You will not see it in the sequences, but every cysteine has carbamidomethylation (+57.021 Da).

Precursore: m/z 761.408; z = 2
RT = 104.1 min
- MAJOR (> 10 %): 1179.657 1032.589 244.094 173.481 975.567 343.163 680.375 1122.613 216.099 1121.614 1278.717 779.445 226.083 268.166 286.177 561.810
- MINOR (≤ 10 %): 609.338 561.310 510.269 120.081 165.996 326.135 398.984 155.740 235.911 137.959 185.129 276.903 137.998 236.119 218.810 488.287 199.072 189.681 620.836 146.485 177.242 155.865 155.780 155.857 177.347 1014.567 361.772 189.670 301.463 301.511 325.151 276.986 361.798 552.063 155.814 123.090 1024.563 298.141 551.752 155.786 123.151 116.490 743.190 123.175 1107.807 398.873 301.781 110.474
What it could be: {"NEVFGPVVAVFSTR": 0.99}
Monoisotopic mass: 1520.7987 Da
Matched intensity: 65%
Observed mass: 1520.801 Da
Residues whose order the peaks leave open: N1-E2, P6-V7, F11-R14
Fragment ions: imm. F (120.081), a2 (216.099), b2-H2O (226.083), b2 (244.094), b3-H2O (325.151), b3-NH3 (326.135), b3 (343.163), y9++ (488.287), y4 (510.269), y5 (609.338), y6 (680.375), y7 (779.445), y9 (975.567), y10 (1032.589), y11 (1179.657), y12 (1278.717)

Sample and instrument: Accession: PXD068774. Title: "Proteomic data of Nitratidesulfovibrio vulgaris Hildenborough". Sample from Nitratidesulfovibrio vulgaris str. Hildenborough. Conditions of this sample: strain: Hildenborough DSM 644; material: whole cell pellet; treatment: no sulfamethoxazole; dose: 0 µM; medium: hydrogen, acetate, sulfate; time: day 31, late stationary phase; extract: tryptic digest of crude extract. The proteins had been digested by trypsin. For these measurements the instrument was Orbitrap Fusion and fragmentation was done by HCD.